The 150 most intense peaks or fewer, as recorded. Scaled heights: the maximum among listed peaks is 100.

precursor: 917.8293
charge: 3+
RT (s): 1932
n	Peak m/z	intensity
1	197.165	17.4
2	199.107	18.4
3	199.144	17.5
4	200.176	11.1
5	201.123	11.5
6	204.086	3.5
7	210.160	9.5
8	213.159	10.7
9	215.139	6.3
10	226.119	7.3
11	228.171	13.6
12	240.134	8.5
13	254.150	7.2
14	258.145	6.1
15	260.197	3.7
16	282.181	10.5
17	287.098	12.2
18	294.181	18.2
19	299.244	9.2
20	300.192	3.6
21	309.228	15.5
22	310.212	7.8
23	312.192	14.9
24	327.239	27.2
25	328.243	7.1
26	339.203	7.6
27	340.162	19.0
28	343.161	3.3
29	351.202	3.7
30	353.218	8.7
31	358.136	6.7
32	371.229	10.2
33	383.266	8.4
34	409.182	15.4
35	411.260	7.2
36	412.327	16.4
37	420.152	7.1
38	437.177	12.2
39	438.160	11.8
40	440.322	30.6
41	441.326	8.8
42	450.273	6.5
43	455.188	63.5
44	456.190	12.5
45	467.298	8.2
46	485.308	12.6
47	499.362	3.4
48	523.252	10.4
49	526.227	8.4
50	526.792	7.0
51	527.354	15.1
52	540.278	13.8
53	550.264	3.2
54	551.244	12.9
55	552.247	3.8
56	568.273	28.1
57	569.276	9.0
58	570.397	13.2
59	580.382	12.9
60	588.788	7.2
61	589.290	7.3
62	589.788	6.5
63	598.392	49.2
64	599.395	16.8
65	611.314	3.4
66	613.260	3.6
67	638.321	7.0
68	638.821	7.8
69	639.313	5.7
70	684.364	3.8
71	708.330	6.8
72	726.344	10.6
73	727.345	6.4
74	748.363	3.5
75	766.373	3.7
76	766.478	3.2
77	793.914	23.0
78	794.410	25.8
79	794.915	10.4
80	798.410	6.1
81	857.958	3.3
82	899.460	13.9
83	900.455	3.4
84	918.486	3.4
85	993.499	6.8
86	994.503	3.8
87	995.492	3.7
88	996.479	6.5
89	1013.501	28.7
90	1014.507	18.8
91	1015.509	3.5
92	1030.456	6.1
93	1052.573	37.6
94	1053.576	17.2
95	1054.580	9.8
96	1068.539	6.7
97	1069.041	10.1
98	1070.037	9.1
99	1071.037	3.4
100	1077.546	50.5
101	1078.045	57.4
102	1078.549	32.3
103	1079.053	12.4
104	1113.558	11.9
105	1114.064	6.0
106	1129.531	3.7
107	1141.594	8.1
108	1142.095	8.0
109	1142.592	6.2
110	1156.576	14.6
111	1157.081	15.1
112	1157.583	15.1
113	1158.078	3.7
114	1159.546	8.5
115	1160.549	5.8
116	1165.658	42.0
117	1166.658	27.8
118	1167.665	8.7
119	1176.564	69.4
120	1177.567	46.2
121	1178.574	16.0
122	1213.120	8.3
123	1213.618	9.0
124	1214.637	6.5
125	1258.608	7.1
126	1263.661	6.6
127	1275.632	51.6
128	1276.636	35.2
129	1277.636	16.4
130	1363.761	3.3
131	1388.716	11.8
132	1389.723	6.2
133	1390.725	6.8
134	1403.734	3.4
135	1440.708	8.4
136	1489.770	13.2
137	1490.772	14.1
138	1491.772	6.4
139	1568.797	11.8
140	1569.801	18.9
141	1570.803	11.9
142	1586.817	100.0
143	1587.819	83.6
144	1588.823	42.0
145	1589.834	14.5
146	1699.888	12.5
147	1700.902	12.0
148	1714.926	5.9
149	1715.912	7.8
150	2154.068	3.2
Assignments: 260.197 -> y2, 684.364 -> y5, 798.410 -> y6, 899.460 -> y7, 1013.501 -> y8, 1176.564 -> y9, 588.788 -> y9^2+, 1275.632 -> y10, 638.321 -> y10^2+, 1388.716 -> y11, 1489.770 -> y12, 1586.817 -> y13, 793.914 -> y13^2+, 1699.888 -> y14, 993.499 -> y17^2+, 2154.068 -> y19, 1077.546 -> y19^2+, 1156.576 -> y21^2+, 1213.120 -> y22^2+, 228.171 -> b2, 327.239 -> b3, 440.322 -> b4, 527.354 -> b5, 598.392 -> b6, 766.478 -> b8, 1052.573 -> b11, 526.792 -> b11^2+, 1165.658 -> b12, 1363.761 -> b14, 995.492 -> y8-H2O, 996.479 -> y8-NH3, 1159.546 -> y9-NH3, 1258.608 -> y10-NH3, 1568.797 -> y13-H2O, 1569.801 -> y13-NH3, 1068.539 -> y19-H2O^2+, 1069.041 -> y19-NH3^2+, 210.160 -> b2-H2O, 309.228 -> b3-H2O, 310.212 -> b3-NH3, 580.382 -> b6-H2O, 200.176 -> a2, 299.244 -> a3, 412.327 -> a4, 499.362 -> a5, 570.397 -> a6, 199.107 -> int PT, 199.144 -> int VV, 201.123 -> int IS, 213.159 -> int VI, 215.139 -> int TI, 226.119 -> int PAG, 240.134 -> int APA, 282.181 -> int VIS-H2O, 287.098 -> int GND, 294.181 -> int LPT-H2O, 300.192 -> int VIS, 312.192 -> int LPT, 340.162 -> int PAGN, 343.161 -> int NDL, 358.136 -> int AGND, 371.229 -> int VISA, 411.260 -> int PTIV, 455.188 -> int PAGND, 568.273 -> int PAGNDL, 328.243 -> b3 iso1, 441.326 -> b4 iso1, 456.190 -> int PAGND iso1, 569.276 -> int PAGNDL iso1, 589.290 -> y9^2+ iso1, 589.788 -> y9^2+ iso2, 599.395 -> b6 iso1, 638.821 -> y10^2+ iso1, 794.410 -> y13^2+ iso1, 794.915 -> y13^2+ iso2, 900.455 -> y7 iso1, 1014.507 -> y8 iso1, 1015.509 -> y8 iso2, 1053.576 -> b11 iso1, 1054.580 -> b11 iso2, 1078.045 -> y19^2+ iso1, 1078.549 -> y19^2+ iso2, 1079.053 -> y19^2+ iso3, 1157.081 -> y21^2+ iso1, 1157.583 -> y21^2+ iso2, 1158.078 -> y21^2+ iso3, 1160.549 -> y9-NH3 iso1, 1166.658 -> b12 iso1, 1167.665 -> b12 iso2, 1177.567 -> y9 iso1, 1178.574 -> y9 iso2, 1213.618 -> y22^2+ iso1, 1276.636 -> y10 iso1, 1277.636 -> y10 iso2, 1389.723 -> y11 iso1, 1390.725 -> y11 iso2, 1490.772 -> y12 iso1, 1491.772 -> y12 iso2, 1570.803 -> y13-NH3 iso1, 1587.819 -> y13 iso1, 1588.823 -> y13 iso2, 1589.834 -> y13 iso3, 1700.902 -> y14 iso1
Matches:
- KVVISAPAGNDLPTIVYNTNH(cam)ETLK [weak]
- KVVISAPAGNDLPTIVYNTNHE(cam)TLK [very weak]

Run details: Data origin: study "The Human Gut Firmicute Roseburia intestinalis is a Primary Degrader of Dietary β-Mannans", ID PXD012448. Sample origin: Roseburia intestinalis L1-82. Experimental condition: strain: L1-82; genome: PRJNA30005; medium: YCFA with 0.5% glucose; time: mid-exponential phase. Protease for the digest: trypsin. Fragmentation: HCD; instrument: Q Exactive.